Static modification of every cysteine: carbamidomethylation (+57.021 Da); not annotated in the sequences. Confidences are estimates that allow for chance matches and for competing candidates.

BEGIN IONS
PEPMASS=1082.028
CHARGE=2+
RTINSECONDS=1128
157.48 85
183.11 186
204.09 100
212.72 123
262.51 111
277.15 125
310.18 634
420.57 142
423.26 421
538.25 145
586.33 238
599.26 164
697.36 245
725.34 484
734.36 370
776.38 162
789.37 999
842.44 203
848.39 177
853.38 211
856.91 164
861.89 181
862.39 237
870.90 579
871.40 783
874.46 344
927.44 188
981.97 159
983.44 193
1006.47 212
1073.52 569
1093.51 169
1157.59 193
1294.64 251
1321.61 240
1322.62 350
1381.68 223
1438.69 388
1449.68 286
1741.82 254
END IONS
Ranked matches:
1) VTATNTHGSHSVEQQYIYK | 0.99
Formula: C94H143N27O32; Backbone bonds with an ion: 11 of 18; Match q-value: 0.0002; Neutral mass: 2162.041 Da
Annotation: 789.37 = b15^2; 871.40 = b16^2+i; 310.18 = y2; 870.90 = b16^2; 1073.52 = prec-17^2; 725.34 = b14^2; 423.26 = y3; 1438.69 = y12; 1322.62 = b13+i; 1449.68 = b14; 1294.64 = y10; 697.36 = y5-17; 1321.61 = b13; 586.33 = y4; 862.39 = b16-17^2; 1381.68 = y11; 1006.47 = b10; 842.44 = y6; 1157.59 = y9; 927.44 = b17^2; 183.11 = b2-18; 861.89 = b16-18^2; 1093.51 = b11; 981.97 = y17^2; 538.25 = b11-18^2

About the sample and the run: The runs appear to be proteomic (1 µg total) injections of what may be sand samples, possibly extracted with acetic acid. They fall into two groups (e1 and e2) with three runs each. Protein cleavage by trypsin. Fragmentation type: HCD.